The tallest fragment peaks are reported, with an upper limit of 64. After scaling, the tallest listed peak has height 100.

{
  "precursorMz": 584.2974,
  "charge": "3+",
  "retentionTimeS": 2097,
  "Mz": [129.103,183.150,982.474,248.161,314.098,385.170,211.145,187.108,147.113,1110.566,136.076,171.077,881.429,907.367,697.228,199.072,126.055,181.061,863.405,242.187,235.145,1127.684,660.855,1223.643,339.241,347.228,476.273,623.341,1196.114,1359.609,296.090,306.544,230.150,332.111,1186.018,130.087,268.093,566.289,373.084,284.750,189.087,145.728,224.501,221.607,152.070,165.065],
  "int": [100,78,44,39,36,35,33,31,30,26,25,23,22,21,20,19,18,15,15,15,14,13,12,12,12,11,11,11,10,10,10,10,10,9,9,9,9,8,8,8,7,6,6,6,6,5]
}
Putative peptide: ESDVPLKTEEFEVTK (confidence 99%)
Calculated mass: 1749.8673 Da | Intensity explained: 49% | Bonds covered: 11 of 14 | Protein: Myeloid-derived growth factor (MYDGF, Q969H8) | Residues: 131-145 | Measured neutral mass: 1749.870 Da | Order not shown by the fragments: E1-D3
Fragment ions:
y1-H2O 129.103
y1-NH3 130.087
y1 147.113
a2 189.087
b2-H2O 199.072
y2-H2O 230.150
y2 248.161
b3-H2O 314.098
b3 332.111
int. PLK 339.241
y3 347.228
y4 476.273
y5 623.341
y11++ 660.855
y7-H2O 863.405
y7 881.429
y8 982.474
y9 1110.566
y10 1223.643

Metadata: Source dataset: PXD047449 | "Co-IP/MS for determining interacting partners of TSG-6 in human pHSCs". Sample species: Homo sapiens. Protein cleavage by trypsin. Spectra were recorded on Orbitrap Fusion using HCD fragmentation.